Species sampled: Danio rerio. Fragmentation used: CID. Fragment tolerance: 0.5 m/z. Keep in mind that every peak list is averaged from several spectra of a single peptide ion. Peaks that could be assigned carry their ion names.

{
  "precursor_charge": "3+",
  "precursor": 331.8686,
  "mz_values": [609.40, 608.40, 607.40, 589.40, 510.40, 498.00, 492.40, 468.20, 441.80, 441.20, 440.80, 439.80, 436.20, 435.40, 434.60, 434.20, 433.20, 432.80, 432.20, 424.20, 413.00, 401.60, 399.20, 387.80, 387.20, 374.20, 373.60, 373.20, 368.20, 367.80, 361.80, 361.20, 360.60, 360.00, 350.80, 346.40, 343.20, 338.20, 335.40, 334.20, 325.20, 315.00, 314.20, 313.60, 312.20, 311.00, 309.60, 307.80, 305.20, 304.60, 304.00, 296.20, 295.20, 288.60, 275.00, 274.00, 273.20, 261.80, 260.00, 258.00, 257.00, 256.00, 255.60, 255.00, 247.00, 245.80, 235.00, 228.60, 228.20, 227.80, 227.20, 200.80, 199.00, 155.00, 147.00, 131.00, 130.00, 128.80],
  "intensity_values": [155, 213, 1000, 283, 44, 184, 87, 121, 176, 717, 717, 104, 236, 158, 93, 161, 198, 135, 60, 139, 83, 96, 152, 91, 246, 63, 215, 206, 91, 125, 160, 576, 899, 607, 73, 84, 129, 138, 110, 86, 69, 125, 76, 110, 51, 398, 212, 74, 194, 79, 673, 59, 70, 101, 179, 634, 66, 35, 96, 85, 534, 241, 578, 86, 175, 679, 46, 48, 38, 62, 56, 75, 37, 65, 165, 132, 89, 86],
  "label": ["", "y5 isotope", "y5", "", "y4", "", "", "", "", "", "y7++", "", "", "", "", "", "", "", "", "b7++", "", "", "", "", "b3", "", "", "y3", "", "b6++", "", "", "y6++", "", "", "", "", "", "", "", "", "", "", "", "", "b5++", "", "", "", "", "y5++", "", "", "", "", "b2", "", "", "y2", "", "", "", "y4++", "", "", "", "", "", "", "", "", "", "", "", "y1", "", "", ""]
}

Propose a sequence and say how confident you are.
1. LC[Carbamidomethyl]IPHLLK (very strong)

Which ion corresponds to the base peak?
The peak at m/z 607.40 is y5: the last 5 residues (PHLLK), charge 1+.

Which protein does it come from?
Hydroxysteroid dehydrogenase-like protein 2 (hsdl2, Q6P5L8), residues 135 to 142.

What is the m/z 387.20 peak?
For m/z 387.20, the assignment is b3: the first 3 residues (LCI), charge 1+.

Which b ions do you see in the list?
b2, b3, b5, b6 and b7.